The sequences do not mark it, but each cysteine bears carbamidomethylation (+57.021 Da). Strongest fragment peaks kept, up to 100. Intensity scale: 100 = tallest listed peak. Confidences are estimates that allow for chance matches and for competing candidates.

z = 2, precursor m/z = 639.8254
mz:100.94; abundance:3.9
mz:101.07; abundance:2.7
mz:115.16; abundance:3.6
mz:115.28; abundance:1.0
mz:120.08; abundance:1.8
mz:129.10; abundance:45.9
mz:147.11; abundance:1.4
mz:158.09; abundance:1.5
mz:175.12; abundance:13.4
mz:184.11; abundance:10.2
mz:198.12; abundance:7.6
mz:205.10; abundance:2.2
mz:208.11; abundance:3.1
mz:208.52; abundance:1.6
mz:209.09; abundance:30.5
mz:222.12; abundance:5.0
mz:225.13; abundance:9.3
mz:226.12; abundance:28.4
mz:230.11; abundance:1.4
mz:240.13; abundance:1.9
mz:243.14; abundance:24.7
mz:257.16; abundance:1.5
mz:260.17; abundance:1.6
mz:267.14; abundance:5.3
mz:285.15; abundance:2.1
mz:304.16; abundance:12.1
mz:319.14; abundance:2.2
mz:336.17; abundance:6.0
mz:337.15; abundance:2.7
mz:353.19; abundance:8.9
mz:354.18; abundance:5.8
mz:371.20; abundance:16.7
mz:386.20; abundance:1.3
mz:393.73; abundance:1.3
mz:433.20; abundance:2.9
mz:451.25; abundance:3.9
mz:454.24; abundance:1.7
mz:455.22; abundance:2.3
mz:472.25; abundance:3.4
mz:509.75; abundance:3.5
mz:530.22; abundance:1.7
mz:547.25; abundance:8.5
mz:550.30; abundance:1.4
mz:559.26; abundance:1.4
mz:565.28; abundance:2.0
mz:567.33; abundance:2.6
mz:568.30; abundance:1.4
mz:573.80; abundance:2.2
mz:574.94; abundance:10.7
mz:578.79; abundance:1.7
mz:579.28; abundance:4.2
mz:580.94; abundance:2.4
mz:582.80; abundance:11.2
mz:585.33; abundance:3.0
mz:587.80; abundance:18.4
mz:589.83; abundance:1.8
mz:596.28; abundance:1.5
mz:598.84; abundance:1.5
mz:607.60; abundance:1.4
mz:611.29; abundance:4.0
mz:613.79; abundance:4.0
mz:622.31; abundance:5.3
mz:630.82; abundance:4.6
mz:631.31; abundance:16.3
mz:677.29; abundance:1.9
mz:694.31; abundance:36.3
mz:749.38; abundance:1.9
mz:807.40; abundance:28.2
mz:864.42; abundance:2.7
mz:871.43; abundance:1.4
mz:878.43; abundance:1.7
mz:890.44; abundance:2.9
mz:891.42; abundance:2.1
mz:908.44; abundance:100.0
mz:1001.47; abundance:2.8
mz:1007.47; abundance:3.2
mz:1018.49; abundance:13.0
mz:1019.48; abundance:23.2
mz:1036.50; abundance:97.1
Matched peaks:
| m/z | ion |
|---|---|
| 175.12 | y1 +R |
| 304.16 | y2 +E |
| 433.20 | y3 +E |
| 547.25 | y4 +N |
| 694.31 | y5 +F |
| 807.40 | y6 +I |
| 908.44 | y7 +T |
| 1036.50 | y8 +Q |
| 582.80 | y9^2+ +K |
| 243.14 | b2 +NK |
| 371.20 | b3 +Q |
| 472.25 | b4 +T |
| 585.33 | b5 +I |
| 158.09 | y1-NH3 |
| 530.22 | y4-NH3 |
| 677.29 | y5-NH3 |
| 890.44 | y7-H2O |
| 891.42 | y7-NH3 |
| 1018.49 | y8-H2O |
| 1019.48 | y8-NH3 |
| 509.75 | y8-H2O^2+ |
| 573.80 | y9-H2O^2+ |
| 225.13 | b2-H2O |
| 226.12 | b2-NH3 |
| 353.19 | b3-H2O |
| 354.18 | b3-NH3 |
| 454.24 | b4-H2O |
| 455.22 | b4-NH3 |
| 567.33 | b5-H2O |
| 568.30 | b5-NH3 |
| 630.82 | precursor-H2O^2+ |
| 631.31 | precursor-NH3^2+ |
| 230.11 | internal QT |
| 257.16 | internal KQ |
| 101.07 | imm. Q |
| 120.08 | imm. F |
First choice: NKQTIFNEER, 0.99
Modifications: none
Calculated monoisotopic mass: 1277.6364 Da
Precursor mass error: -0.1 ppm
From protein: Coiled-coil domain-containing protein 141 (CCDC141, Q6ZP82)
Residues: 1147-1156
Neutral mass: 1277.636 Da
Residues the ladder does not order: none

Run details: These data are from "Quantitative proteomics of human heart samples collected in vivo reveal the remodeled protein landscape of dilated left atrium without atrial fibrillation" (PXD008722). Organism: Homo sapiens. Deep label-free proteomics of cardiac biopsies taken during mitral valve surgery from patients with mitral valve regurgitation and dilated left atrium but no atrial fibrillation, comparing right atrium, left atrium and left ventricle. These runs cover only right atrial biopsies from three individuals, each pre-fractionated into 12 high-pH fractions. Recorded for this sample: material: right atrium biopsy; clinical group: mitral valve regurgitation; fraction: 6. Digested with trypsin. Mass spectrometer: Q Exactive. Fragmentation method: HCD.